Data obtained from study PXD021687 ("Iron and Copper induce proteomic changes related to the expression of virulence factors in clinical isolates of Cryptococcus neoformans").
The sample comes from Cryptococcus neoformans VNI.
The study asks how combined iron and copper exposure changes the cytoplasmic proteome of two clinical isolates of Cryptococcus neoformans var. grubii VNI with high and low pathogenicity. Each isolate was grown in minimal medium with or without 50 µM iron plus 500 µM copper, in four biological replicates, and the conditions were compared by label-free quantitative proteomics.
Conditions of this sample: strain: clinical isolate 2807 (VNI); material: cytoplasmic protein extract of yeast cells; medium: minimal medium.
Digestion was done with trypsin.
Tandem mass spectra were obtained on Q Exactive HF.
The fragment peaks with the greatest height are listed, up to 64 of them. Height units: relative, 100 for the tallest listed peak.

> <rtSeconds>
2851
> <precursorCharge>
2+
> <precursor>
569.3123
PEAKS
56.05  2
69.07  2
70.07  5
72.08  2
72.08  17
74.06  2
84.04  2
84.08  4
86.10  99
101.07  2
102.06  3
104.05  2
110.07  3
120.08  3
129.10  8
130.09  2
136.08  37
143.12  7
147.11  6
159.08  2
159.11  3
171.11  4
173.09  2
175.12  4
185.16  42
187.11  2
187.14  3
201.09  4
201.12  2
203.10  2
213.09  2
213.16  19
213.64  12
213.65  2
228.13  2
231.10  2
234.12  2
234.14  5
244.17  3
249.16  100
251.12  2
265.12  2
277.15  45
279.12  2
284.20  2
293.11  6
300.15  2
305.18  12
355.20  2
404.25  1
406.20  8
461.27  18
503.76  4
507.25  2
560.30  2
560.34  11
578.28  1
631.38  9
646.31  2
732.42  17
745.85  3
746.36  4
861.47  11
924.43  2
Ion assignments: 147.11 is y1 +K | 234.14 is y2 +S | 305.18 is y3 +A | 404.25 is y4 +V | 461.27 is y5 +G | 560.34 is y6 +V | 631.38 is y7 +A | 732.42 is y8 +T | 861.47 is y9 +E | 277.15 is b2 +LY | 406.20 is b3 +E | 507.25 is b4 +T | 578.28 is b5 +A | 129.10 is y1-18 | 130.09 is y1-17 | 503.76 is y10-18(2+) | 249.16 is a2 | 560.30 is precursor-18(2+) | 143.12 is AV-28 internal | 159.08 is AS internal | 171.11 is AV internal | 173.09 is TA internal | 203.10 is ET-28 internal | 213.09 is ET-18 internal | 228.13 is AVG internal | 231.10 is ET internal | 265.12 is YE-28 internal | 293.11 is YE internal | 72.08 is immonium V | 74.06 is immonium T | 84.04 is immonium E-18 | 84.08 is immonium K-17 | 86.10 is immonium L/I | 102.06 is immonium E | 136.08 is immonium Y
Candidates, best first:
* LYETAVGVASK 99%
Mods: none
Molecular formula: C51H84N12O17
Error: +2.0 ppm
Cleavages seen: 9 of 10
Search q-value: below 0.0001
Observed mass: 1136.610 Da